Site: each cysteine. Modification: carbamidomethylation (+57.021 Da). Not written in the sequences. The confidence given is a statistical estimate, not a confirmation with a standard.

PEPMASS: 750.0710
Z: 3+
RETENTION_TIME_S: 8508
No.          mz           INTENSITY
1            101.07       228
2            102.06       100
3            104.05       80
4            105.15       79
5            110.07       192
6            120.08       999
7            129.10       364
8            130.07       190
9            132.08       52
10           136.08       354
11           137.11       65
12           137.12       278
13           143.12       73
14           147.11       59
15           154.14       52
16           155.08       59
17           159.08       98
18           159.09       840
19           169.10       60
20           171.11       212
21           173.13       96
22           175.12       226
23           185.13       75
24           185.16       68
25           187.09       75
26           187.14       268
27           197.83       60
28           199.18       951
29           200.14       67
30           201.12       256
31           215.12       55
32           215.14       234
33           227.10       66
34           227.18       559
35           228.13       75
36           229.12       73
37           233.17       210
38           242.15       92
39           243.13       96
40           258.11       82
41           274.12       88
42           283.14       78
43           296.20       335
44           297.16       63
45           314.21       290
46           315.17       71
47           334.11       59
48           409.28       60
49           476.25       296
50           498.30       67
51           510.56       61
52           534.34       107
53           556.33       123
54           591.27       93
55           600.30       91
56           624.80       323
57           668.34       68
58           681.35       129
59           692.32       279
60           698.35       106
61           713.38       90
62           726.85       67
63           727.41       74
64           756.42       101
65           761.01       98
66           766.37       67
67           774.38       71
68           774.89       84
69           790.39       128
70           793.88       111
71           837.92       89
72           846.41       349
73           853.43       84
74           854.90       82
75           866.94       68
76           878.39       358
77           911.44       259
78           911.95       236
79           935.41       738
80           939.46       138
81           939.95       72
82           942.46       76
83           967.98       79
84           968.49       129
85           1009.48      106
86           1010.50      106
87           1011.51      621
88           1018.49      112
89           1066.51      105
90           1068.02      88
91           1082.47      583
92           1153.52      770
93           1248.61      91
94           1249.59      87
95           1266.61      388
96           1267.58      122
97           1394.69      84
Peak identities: 175.12: y1, 476.25: y4, 591.27: y5, 692.32: y6, 878.39: y8, 935.41: y9, 1082.47: y10, 1153.52: y11, 1266.61: y12, 1394.69: y13, 790.39: y15++, 854.90: y16++, 911.44: y17++, 967.98: y18++, 1011.51: y19++, 227.18: b2, 314.21: b3, 1248.61: y12-H2O, 1249.59: y12-NH3, 624.80: y12-H2O++, 846.41: y16-NH3++, 296.20: b3-H2O, 409.28: b4-H2O, 199.18: a2, 173.13: int(LS-CO), 185.13: int(IA), 201.12: int(LS), 215.14: int(LE-CO), 243.13: int(LE), 101.07: imm(Q), 102.06: imm(E), 120.08: imm(F), 968.49: y18++ M+1
Rank 1: ILSLLEGQKIAFGGETDEATR
Certainty: 99%
Modifications: none
Monoisotopic mass: 2247.1747 Da
Precursor mass error: +7.3 ppm
Explained intensity: 57%
Cleavages seen: 15 of 20
Protein: Aldehyde dehydrogenase family 3 member A2 (ALDH3A2, P51648)
Location: 291-311
Residues the ladder does not order: G7-Q8, G14-E15, E18-T20

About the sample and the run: Source organism: Homo sapiens. Recorded for this sample: material: prostate tissue, FFPE radical prostatectomy; extract: whole cell protein extract, FASP digest; method: super-SILAC spike-in, SAX fractionation, Q Exactive. The proteins underwent trypsin digestion. Fragmentation type: HCD.